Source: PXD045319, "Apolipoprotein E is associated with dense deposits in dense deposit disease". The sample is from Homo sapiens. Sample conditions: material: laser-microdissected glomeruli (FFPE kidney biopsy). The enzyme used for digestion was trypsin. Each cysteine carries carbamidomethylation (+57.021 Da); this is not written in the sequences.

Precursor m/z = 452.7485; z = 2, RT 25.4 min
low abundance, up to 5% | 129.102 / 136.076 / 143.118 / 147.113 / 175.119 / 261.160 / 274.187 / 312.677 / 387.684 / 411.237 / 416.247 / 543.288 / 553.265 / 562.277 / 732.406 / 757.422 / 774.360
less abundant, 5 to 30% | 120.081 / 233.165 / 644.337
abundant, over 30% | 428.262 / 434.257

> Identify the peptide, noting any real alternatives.
FITDPGVR (confidence 0.99)

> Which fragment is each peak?
y1	175.119
y2	274.187
y4	428.262
y5	543.288
y6	644.337
y7	757.422
b2	261.160
y4-NH3	411.237
a2	233.165
Imm-F	120.081

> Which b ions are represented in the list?
b2.